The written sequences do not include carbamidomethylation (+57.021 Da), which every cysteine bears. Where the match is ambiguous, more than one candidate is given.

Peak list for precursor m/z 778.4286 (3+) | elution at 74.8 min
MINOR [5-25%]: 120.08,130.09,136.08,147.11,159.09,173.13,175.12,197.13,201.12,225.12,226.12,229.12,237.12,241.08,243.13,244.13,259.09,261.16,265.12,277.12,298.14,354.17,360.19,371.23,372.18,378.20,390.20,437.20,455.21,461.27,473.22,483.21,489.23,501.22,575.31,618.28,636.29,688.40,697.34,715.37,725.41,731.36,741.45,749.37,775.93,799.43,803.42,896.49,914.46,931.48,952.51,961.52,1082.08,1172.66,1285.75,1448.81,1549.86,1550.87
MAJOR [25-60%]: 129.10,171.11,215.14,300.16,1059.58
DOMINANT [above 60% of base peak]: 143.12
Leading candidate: AVEIEELTYIIKQDINSLNK (firm)
Elemental formula: C104H173N25O35; Calculated monoisotopic mass: 2332.2526 Da; Precursor mass error: +4.9 ppm; Bond coverage: 15 of 19; Protein match: Syntaxin-5 (STX5, Q13190); Taxon: Homo sapiens
Peaks accounted for:
129.10  y1-H2O
130.09  y1-NH3
136.08  imm. Y
143.12  a2
147.11  y1
171.11  b2
173.13  internal SL-CO
197.13  internal LT-H2O
201.12  internal SL
215.14  internal LT
225.12  internal EI-H2O
229.12  internal VE
237.12  internal TY-CO
241.08  internal EE-H2O
243.13  internal EI
244.13  y2-NH3
259.09  internal EE
261.16  y2
265.12  internal TY
300.16  b3
354.17  internal EIE-H2O
360.19  internal LTY-H2O
372.18  internal EIE
378.20  internal LTY
461.27  y4
473.22  internal EELT
501.22  internal EIEE
575.31  y5
688.40  y6
803.42  y7
896.49  y15^2
914.46  y8-NH3
931.48  y8
1059.58  y9
1082.08  y18^2
1172.66  y10
1285.75  y11
1448.81  y12
1549.86  y13
1550.87  y13 isotope

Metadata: The sample under study is from Homo sapiens. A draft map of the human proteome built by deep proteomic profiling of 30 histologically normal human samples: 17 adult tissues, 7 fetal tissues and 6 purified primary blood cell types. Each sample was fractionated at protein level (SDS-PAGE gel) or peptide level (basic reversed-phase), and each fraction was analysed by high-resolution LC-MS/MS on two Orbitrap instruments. The sample: clinical group: histologically normal; time: fetal; material: testis; extract: basic reversed-phase peptide fractionation; method: basic reversed-phase fractionation, LTQ Orbitrap Elite; fraction: 22. Proteolysis was carried out with trypsin. Fragmentation | HCD.